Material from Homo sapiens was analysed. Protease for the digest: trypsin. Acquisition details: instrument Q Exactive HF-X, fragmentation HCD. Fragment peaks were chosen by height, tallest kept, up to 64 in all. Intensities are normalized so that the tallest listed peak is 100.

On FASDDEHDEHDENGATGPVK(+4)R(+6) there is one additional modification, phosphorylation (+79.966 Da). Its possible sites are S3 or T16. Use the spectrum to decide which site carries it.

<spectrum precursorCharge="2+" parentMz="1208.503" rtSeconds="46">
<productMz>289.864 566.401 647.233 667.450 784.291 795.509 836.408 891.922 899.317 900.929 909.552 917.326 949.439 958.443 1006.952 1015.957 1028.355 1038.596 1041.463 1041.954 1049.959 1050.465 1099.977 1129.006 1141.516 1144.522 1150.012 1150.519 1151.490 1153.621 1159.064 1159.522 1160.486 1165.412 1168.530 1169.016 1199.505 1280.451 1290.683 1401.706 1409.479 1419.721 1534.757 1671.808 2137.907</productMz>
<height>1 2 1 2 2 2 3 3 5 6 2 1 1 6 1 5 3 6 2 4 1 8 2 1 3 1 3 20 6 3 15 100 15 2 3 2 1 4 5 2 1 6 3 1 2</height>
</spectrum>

There is a fit between y16 2+ at 900.929, y17 2+ at 958.443 and y10 at 1038.596 and S3, and none between y16 2+ at 900.929, y17 2+ at 958.443 and y10 at 1038.596 and T16. The modification sits at S3, so the peptide is FAS(ph)DDEHDEHDENGATGPVK(+4)R(+6).

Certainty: 90%
Peak assignments:
566.401: y5
667.450: y6
795.509: y8
909.552: y9
1038.596: y10
1153.621: y11
1290.683: y12
1419.721: y13
1534.757: y14
1671.808: y15
836.408: y15 2+
900.929: y16 2+
958.443: y17 2+
1015.957: y18 2+
1401.706: y13-H2O
891.922: y16-H2O 2+
949.439: y17-H2O 2+
1006.952: y18-H2O 2+
1050.465: y19-H3PO4 2+
647.233: b6-H3PO4
784.291: b7-H3PO4
899.317: b8-H3PO4
1028.355: b9-H3PO4
1165.412: b10-H3PO4
1280.451: b11-H3PO4
1409.479: b12-H3PO4
2137.907: b20-H3PO4
1159.522: p-H3PO4 2+
1199.505: p-H2O 2+